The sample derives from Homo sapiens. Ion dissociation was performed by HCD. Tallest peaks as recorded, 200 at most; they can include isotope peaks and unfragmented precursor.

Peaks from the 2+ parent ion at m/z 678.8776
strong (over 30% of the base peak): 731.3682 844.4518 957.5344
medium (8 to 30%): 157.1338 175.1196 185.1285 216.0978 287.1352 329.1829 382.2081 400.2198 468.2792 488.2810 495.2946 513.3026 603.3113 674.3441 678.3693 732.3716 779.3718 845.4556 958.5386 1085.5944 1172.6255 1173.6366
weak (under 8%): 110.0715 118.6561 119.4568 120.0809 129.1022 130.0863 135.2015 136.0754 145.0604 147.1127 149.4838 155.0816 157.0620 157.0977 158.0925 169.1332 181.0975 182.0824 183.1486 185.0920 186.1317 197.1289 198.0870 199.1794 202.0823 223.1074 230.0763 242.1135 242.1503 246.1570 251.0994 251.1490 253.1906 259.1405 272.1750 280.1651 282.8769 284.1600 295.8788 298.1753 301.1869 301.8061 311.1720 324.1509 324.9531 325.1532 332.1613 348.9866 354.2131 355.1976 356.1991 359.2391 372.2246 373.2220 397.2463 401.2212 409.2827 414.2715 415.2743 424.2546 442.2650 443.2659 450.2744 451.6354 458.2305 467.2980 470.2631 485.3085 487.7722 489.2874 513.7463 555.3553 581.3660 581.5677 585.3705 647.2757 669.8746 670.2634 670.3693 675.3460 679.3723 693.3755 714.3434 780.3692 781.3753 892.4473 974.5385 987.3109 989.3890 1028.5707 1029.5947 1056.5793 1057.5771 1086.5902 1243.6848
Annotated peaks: 175.1196 (y1 +R) | 246.1570 (y2 +A) | 359.2391 (y3 +L) | 488.2810 (y4 +E) | 603.3113 (y5 +D) | 674.3441 (y6 +A) | 731.3682 (y7 +G) | 844.4518 (y8 +L) | 957.5344 (y9 +L) | 1028.5707 (y10 +A) | 1085.5944 (y11 +G) | 1172.6255 (y12 +S) | 185.1285 (b2 +LA) | 329.1829 (b4 +SG) | 400.2198 (b5 +A) | 513.3026 (b6 +L) | 158.0925 (y1-NH3) | 714.3434 (y7-NH3) | 311.1720 (b4-H2O) | 382.2081 (b5-H2O) | 495.2946 (b6-H2O) | 157.1338 (a2) | 301.1869 (a4) | 372.2246 (a5) | 485.3085 (a6) | 669.8746 (precursor-H2O^2+) | 145.0604 (int. SG) | 198.0870 (int. ASG-H2O) | 216.0978 (int. ASG) | 242.1503 (int. GAL) | 287.1352 (int. ASGA) | 186.1317 (b2 iso1) | 401.2212 (b5 iso1) | 489.2874 (y4 iso1) | 675.3460 (y6 iso1) | 732.3716 (y7 iso1) | 845.4556 (y8 iso1) | 958.5386 (y9 iso1) | 1086.5902 (y11 iso1) | 1173.6366 (y12 iso1)
Proposed peptide: LASGALLGADELAR (near certain, 99%)
Mods: none; Error: -0.2 ppm; Intensity explained: 74%; Bond coverage: 12 of 13; Order not fixed by the main ion series: L1-A2